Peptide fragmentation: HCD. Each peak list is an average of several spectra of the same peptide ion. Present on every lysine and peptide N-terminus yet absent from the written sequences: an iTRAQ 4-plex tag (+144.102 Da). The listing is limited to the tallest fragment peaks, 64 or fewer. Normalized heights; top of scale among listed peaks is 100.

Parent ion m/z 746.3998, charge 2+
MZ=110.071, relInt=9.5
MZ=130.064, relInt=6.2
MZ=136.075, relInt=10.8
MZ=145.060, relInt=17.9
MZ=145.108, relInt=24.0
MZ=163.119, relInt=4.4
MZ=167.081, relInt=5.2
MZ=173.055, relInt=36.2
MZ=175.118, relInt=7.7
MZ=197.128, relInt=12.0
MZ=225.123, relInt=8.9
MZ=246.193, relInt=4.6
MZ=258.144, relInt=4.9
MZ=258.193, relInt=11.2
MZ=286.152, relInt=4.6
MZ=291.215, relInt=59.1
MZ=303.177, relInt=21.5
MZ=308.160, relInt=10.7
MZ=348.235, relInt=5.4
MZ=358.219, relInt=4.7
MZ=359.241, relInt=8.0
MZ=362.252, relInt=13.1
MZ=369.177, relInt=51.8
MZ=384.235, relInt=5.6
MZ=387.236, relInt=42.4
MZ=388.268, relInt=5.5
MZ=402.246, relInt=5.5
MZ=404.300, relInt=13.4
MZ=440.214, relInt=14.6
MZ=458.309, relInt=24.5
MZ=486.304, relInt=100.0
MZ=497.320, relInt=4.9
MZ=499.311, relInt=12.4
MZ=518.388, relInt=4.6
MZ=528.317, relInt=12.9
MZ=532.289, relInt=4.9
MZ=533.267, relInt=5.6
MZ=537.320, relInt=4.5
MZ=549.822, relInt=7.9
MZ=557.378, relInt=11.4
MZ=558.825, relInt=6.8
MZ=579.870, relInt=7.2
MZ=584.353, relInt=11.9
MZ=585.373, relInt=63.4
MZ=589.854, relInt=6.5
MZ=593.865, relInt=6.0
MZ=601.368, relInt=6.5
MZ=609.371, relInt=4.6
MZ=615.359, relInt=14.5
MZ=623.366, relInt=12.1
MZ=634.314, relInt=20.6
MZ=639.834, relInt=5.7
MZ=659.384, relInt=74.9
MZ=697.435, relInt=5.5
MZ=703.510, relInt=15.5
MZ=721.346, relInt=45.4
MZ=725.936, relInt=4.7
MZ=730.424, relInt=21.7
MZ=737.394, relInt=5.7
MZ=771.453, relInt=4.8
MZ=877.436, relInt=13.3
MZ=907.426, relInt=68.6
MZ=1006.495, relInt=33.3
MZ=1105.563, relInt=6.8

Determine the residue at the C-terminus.
Arginine, written R.

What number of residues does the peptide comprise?
A total of 11 residues.

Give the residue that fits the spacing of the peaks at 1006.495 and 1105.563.
The difference is 99.068, which corresponds to valine (V), residue mass 99.068.

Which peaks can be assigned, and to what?
whole tag 145.108; y1 175.118; b1 258.193; y2-NH3 286.152; y2 303.177; a2 359.241; b2 387.236; a3 458.309; b3 486.304; y4 533.267; a4 557.378; b4 585.373; y5 634.314; y6 721.346; p-H2O++ 737.394; b5 771.453; y7 907.426; y8 1006.495; y9 1105.563

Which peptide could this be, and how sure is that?
LEVVWSTTEQR
Posterior probability: 99%

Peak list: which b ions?
b1, b2, b3, b4 and b5.

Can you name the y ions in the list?
y1, y2, y4, y5, y6, y7, y8 and y9.